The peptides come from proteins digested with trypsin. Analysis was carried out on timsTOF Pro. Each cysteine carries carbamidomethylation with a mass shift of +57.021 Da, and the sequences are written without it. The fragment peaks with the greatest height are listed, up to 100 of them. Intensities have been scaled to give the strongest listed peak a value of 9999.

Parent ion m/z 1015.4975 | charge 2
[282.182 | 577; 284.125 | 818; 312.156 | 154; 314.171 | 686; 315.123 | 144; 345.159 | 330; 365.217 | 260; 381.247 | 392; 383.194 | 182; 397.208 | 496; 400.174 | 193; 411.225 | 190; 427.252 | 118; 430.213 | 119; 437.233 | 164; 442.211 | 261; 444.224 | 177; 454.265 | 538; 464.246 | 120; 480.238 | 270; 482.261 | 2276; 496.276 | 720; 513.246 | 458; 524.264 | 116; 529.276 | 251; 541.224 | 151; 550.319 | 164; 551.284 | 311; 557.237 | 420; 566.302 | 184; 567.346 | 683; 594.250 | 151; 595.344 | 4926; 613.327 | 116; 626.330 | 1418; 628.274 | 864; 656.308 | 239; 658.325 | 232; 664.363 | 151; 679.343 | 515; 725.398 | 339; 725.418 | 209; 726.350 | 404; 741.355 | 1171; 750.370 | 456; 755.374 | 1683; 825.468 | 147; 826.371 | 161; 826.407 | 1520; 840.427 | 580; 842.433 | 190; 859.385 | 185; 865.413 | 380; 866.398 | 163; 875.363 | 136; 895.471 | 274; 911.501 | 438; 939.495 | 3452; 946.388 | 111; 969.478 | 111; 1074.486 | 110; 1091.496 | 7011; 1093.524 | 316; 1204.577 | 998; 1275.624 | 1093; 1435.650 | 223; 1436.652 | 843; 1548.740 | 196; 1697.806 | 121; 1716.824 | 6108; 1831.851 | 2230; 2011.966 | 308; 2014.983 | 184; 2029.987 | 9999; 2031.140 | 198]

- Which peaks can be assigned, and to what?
  365.22,y3 +FAK
480.24,y4 +D
551.28,y5 +A
679.34,y6 +Q
750.37,y7 +A
865.41,y8 +D
1091.50,y10 +PE
1204.58,y11 +L
1275.62,y12 +A
1435.65,y13 +C
1548.74,y14 +I
1716.82,y16 +PA
1831.85,y17 +D
314.17,b3 +VVD
411.23,b4 +P
482.26,b5 +A
595.34,b6 +I
755.37,b7 +C
826.41,b8 +A
939.50,b9 +L
1074.49,y10-NH3
464.25,b5-H2O
454.27,a5
567.35,a6
911.50,a9
2029.99,precursor
282.18,internal PAI
284.13,internal DPA
312.16,internal VDP
345.16,internal AIC
383.19,internal VDPA
397.21,internal DPAI
442.21,internal PAIC
513.25,internal PAICA
541.22,internal PEDAQ
626.33,internal PAICAL

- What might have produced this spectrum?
  - VVDPAICALPEDAQADFAK	99%

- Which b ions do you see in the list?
  b3, b4, b5, b6, b7, b8 and b9.

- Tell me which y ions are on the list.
  y3, y4, y5, y6, y7, y8, y10, y11, y12, y13, y14, y16 and y17.

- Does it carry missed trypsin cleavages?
  No site was missed.

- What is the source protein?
  phosphoserine transaminase (CCNA_03323, A0A0H3CCZ2), residues 319 to 337.